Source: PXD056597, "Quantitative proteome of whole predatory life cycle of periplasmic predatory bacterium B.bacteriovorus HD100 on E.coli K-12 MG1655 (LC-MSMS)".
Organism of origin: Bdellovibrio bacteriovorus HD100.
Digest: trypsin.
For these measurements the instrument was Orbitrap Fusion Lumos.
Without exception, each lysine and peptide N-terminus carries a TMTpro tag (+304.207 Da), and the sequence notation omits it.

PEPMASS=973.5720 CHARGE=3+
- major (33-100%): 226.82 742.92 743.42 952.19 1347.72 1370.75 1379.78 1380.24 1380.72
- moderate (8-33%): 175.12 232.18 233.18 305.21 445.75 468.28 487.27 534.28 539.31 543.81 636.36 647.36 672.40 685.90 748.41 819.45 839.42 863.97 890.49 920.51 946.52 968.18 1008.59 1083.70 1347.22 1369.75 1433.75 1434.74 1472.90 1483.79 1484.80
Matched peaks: 1083.70 -> y4, 1472.90 -> y7 +IFE, 534.28 -> b2 +ND, 647.36 -> b3 +I, 748.41 -> b4 +T, 819.45 -> b5 +A, 890.49 -> b6 +A, 305.21 -> intact tag
Candidates, best first:
1. NDITAATLTQIIFEAEKK 0.90
PTMs: only the fixed ones
Elemental formula: C113[13C]21H223N25[15N]6O39
Theoretical neutral mass: 2917.6946 Da
Share of listed intensity explained: 12%
Backbone bonds with an ion: 7 of 17
Source protein: Putative regulator for granula-associated protein (Bd0223, Q6MR75)
Organism: Bdellovibrio bacteriovorus
Neutral mass: 2917.694 Da
Residues the ladder does not order: N1-D2, T7-I11, I12-E14, A15-K18